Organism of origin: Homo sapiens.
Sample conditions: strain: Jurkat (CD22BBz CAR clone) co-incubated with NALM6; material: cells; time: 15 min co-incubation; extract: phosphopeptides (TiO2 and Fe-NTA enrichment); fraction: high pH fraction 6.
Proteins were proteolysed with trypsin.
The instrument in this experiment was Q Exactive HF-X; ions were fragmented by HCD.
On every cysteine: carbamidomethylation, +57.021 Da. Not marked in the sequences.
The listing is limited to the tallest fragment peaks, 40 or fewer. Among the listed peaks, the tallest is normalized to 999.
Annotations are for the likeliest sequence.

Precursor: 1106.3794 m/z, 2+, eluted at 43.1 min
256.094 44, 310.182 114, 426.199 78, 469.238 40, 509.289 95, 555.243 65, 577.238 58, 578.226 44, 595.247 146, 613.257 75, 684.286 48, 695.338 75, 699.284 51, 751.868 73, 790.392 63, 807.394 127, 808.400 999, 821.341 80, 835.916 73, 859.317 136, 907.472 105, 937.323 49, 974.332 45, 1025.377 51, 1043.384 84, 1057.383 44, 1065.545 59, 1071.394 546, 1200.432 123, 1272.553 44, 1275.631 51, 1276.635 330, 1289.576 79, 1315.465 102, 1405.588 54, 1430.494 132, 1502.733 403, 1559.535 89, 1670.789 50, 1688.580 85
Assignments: 1071.394 (y8+), 859.317 (y6+), 1430.494 (y11+), 1200.432 (y9+), 310.182 (y2+), 1315.465 (y10+), 1559.535 (y12+), 1688.580 (y13+), 1043.384 (b10-H3PO4+), 426.199 (b5-H3PO4+), 555.243 (b6-H3PO4+), 699.284 (y5+), 684.286 (b7-H3PO4+), 1057.383 (p-H3PO4++)
Best candidate: GLS[Phospho]GEEEDDEPDCCNDER[Label:13C(6)]
Reliability: 99%
PTMs: phosphorylation on S3 and a heavy SILAC label on R18 | Theoretical neutral mass: 2210.7349 Da | Mass error: +4.2 ppm | Explained intensity: 34% | Protein match: Putative ATP-dependent RNA helicase DHX57 (DHX57, Q6P158) | Species: Homo sapiens | Measured neutral mass: 2210.744 Da | Order taken from the database: G1-E5, P11-D12, C14-D16, E17-R18